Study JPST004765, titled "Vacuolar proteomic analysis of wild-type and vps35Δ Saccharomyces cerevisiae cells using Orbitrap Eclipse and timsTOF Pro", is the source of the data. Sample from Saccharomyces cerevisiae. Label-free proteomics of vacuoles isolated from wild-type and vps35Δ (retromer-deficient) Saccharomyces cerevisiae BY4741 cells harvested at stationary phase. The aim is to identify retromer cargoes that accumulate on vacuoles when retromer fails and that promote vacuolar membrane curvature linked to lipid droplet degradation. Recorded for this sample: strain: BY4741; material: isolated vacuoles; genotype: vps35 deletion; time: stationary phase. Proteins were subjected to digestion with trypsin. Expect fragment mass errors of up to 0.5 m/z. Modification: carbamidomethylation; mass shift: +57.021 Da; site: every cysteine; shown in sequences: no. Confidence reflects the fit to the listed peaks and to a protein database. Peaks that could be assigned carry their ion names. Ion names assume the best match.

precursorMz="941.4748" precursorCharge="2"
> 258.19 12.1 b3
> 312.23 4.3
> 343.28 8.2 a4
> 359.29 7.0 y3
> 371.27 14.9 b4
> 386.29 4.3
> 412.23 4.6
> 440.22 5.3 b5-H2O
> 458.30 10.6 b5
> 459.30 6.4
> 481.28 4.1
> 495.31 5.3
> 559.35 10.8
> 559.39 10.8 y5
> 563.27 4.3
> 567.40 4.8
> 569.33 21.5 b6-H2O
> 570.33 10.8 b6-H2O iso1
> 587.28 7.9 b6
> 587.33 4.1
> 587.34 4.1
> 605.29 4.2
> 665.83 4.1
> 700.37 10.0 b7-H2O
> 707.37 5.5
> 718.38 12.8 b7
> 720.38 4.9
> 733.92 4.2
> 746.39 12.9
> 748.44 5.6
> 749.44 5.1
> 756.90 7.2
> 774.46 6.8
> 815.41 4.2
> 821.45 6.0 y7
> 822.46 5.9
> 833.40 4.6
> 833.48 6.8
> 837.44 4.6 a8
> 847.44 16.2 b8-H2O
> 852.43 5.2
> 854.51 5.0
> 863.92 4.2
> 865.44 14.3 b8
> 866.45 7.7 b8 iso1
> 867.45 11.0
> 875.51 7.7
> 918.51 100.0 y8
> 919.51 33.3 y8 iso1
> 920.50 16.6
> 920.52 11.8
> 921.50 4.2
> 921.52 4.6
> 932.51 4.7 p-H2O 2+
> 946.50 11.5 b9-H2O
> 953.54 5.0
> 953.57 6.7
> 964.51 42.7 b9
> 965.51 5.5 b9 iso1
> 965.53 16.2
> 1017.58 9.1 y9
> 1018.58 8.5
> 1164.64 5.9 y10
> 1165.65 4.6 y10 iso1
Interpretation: GSLLSEMFVPM(ox)DSLAIR
Confidence: very strong
Chemical formula: C82H136N20O26S2; Theoretical neutral mass: 1880.9376 Da; Matched intensity: 62%; Bonds covered: 10 of 16; Taxon: Saccharomyces cerevisiae; Observed mass: 1880.935 Da; Order not fixed by the main ion series: G1-L3, M11-D12, S13-L14, A15-R17